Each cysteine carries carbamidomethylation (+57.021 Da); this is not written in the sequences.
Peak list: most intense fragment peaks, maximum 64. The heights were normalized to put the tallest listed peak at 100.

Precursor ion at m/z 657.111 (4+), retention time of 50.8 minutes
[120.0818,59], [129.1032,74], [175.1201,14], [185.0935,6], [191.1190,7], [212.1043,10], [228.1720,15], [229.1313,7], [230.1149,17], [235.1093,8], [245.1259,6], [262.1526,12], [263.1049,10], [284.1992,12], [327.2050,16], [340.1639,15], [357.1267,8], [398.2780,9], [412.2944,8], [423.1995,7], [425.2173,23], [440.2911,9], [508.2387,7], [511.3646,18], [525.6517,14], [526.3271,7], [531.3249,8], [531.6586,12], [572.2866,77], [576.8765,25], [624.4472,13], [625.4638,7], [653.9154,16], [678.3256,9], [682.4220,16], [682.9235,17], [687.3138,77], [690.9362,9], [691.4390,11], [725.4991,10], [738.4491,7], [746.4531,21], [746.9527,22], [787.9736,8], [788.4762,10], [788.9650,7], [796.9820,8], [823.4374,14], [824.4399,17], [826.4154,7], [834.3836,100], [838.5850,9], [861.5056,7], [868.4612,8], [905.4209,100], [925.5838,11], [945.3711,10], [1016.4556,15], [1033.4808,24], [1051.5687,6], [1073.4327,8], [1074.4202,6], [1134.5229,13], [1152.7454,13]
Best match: VKGLILTLKGEPGGQTQAFDFYSR, firm
Formula: C120H189N31O35
Theoretical neutral mass: 2624.3962 Da
Source protein: Phenazine biosynthesis-like domain-containing protein (PBLD, P30039)
Residues: 193-216
Species: Homo sapiens
Observed mass: 2624.415 Da
Order not fixed by the main ion series: V1-K2, G3-L4, K9-E11, P12-G13
Fragment ions:
120.0818,F immonium
175.1201,y1
212.1043,int. PGG
228.1720,b2
230.1149,int. QT
235.1093,int. FD-CO
245.1259,y2-NH3
262.1526,y2
263.1049,int. FD
284.1992,int. GLI
340.1639,int. PGGQ
398.2780,b4
412.2944,int. KGLI
425.2173,y3
508.2387,y8-H2O^2
511.3646,b5
531.6586,b16^3
572.2866,y4
576.8765,b11^2
624.4472,b6
653.9154,b13^2
682.4220,b14^2
682.9235,b14^2 isotope
687.3138,y5
725.4991,b7
746.4531,b15^2
746.9527,b15^2 isotope
787.9736,b16-H2O^2
788.4762,b16-H2O^2 isotope
796.9820,b16^2
834.3836,y6
838.5850,b8
905.4209,y7
1016.4556,y8-NH3
1033.4808,y8
1134.5229,y9
1152.7454,b11

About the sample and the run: Sample source (organism): Homo sapiens. The enzyme used for digestion was trypsin. Fragmentation: HCD.